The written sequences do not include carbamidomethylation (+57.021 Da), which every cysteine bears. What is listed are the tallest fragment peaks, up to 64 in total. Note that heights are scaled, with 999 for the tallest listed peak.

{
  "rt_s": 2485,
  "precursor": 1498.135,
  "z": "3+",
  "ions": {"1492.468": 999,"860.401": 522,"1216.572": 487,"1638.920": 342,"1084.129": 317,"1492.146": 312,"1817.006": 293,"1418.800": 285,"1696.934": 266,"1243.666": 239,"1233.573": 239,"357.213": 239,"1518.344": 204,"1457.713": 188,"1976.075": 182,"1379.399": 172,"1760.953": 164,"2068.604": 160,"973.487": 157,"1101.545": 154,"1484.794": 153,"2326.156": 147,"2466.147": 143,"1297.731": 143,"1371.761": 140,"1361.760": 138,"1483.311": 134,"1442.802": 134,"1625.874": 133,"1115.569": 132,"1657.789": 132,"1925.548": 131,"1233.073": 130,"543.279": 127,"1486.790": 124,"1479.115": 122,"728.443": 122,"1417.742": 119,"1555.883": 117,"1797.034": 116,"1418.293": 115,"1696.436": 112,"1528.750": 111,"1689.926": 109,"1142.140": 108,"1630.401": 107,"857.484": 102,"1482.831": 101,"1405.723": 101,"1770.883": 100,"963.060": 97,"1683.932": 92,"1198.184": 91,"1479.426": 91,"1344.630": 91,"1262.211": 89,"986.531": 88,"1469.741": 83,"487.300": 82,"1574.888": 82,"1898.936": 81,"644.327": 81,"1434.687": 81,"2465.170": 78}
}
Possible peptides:
  KLDGETTDLQDQIAELQAQIDELKLQLAKKEEELQGALAR, 99%
PTMs: none
Formula: C193H327N53O69
Source protein: Myosin-10 (MYH10, P35580)
Organism: Homo sapiens
Ions assigned:
ion	m/z
y5	487.300
y7 +LQ	728.443
y8 +E	857.484
y9 +E	986.531
y10 +E	1115.569
y11 +K	1243.666
y12 +K	1371.761
y13 +A	1442.802
y14 +L	1555.883
y15 +Q	1683.932
y16 +L	1797.034
y17^2 +K	963.060
y19^2 +EL	1084.129
y21^2 +ID	1198.184
y22^2 +Q	1262.211
y23^2 +A	1297.731
y24^2 +Q	1361.760
y25^2 +L	1418.293
y26^2 +E	1482.831
y27^2 +A	1518.344
y28^2 +I	1574.888
y29^2 +Q	1638.920
y30^2 +D	1696.436
y32^2 +LQ	1817.006
y37^2	2068.604
y37^3	1379.399
y38^3 +D	1417.742
b3 +KLD	357.213
b5 +GE	543.279
b6 +T	644.327
b8 +TD	860.401
b9 +L	973.487
b10 +Q	1101.545
b11 +D	1216.572
b12 +Q	1344.630
b13 +I	1457.713
b14 +A	1528.750
b15 +E	1657.789
b16 +L	1770.883
b17 +Q	1898.936
b21	2326.156
y29-NH3^2	1630.401
precursor-NH3^3	1492.468
y25^2 isotope	1418.800
y30^2 isotope	1696.934

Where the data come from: Biological source: Homo sapiens. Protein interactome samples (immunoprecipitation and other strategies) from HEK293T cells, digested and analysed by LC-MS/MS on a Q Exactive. The protease here was trypsin. The peptide ions were fragmented by HCD.